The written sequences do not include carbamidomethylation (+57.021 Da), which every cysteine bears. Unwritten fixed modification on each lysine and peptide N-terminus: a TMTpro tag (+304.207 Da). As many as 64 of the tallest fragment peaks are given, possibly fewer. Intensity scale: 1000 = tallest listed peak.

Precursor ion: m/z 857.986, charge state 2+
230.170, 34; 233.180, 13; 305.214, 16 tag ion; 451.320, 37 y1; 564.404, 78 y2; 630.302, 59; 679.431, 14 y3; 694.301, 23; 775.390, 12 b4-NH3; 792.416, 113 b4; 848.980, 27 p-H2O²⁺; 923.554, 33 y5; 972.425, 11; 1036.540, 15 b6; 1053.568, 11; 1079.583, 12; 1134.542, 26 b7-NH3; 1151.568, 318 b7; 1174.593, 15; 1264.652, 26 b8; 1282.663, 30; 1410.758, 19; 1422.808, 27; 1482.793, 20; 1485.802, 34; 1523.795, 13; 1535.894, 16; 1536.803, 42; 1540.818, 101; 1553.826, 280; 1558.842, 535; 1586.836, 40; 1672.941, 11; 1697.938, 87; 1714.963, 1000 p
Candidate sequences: {"SREDMIDIK": "near certain, 99%"}
Mods: only the fixed ones; Chemical formula: C61[13C]14H129N15[15N]4O23S; Theoretical neutral mass: 1713.9581 Da; Share of listed intensity explained: 54%; Bonds covered: 4 of 8; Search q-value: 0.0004; Order taken from the database: S1-D4, M5-I6

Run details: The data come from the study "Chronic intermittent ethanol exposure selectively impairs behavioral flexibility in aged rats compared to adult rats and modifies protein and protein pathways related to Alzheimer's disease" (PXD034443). Sample species: Rattus norvegicus. Sample details: material: hippocampus; time: young adult (8 weeks old at start); tmt mix: ethanol gavage and water gavage rats; fraction: 20. The enzyme used for digestion was trypsin. MS/MS acquired on Q Exactive HF.